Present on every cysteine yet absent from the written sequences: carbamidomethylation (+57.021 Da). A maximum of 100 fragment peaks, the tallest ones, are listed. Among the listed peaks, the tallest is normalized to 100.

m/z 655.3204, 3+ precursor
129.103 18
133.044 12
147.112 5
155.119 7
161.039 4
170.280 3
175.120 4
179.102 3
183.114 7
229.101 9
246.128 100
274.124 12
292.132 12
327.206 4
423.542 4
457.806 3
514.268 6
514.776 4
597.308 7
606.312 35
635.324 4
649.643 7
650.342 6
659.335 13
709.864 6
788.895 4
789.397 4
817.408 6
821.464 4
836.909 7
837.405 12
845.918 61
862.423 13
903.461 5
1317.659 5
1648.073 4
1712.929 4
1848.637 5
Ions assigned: {"147.112": "y1 +K", "650.342": "y6", "862.423": "y8 +PD", "1317.659": "y12", "659.335": "y12++", "709.864": "y13++ +T", "788.895": "y15++ +GT", "817.408": "y16++ +G", "845.918": "y17++ +G", "274.124": "b2 +CI", "129.103": "y1-H2O", "836.909": "y17-H2O++", "837.405": "y17-NH3++", "133.044": "a1", "246.128": "a2", "649.643": "p-NH3+++", "789.397": "y15++ iso1"}
Match: CIGGGTTPTKEPDNSSSKK (confidence 0.90)
PTMs: only the fixed ones; Chemical formula: C79H134N24O32S; Monoisotopic mass: 1962.9317 Da; Mass error: +3.9 ppm; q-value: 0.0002; Source protein: dynamin GTPase (AXG93_1838s1110, A0A176WGT2); Position in protein: 707-725; Protein's organism: Marchantia polymorpha; Measured neutral mass: 1962.939 Da

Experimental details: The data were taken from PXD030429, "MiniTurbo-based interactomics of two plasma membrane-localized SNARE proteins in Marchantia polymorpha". The sample originates from Marchantia polymorpha. Cleavage enzyme: trypsin. Acquisition: HCD on Q Exactive.